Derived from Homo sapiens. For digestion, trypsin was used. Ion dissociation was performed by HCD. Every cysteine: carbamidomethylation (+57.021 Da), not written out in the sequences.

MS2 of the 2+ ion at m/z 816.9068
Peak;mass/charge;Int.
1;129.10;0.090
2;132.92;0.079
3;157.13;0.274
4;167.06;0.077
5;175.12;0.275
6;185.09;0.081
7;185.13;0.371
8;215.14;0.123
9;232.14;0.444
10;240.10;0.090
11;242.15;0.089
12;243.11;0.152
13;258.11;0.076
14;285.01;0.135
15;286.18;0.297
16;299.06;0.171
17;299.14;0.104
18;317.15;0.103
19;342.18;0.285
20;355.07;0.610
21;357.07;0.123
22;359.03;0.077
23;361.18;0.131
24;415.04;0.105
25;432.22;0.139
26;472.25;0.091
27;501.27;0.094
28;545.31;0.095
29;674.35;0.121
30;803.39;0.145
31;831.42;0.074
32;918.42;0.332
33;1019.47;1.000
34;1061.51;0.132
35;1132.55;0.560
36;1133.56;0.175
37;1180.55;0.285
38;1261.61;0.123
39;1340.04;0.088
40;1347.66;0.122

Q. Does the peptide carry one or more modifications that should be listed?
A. Yes, it bears deamidation on Q13.

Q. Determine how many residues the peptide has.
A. Number of residues: 15.

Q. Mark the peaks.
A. 175.12 -> y1, 232.14 -> y2, 361.18 -> y3, 432.22 -> y4, 545.31 -> y5, 674.35 -> y6, 803.39 -> y7, 918.42 -> y8, 1019.47 -> y9, 1132.55 -> y10, 1347.66 -> y12, 185.13 -> b2, 286.18 -> b3, 501.27 -> b5, 157.13 -> a2, 215.14 -> internal LT, 242.15 -> internal QL, 258.11 -> internal AQ[Deamidated]G, 299.14 -> internal TSQ-H2O, 317.15 -> internal TSQ

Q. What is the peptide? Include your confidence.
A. ALTSQLTDEELAQ[Deamidated]GR
Probability correct: 99%

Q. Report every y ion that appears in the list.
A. y1, y2, y3, y4, y5, y6, y7, y8, y9, y10 and y12.

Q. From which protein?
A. NAD-dependent malic enzyme, mitochondrial (ME2, P23368), residues 497 to 511.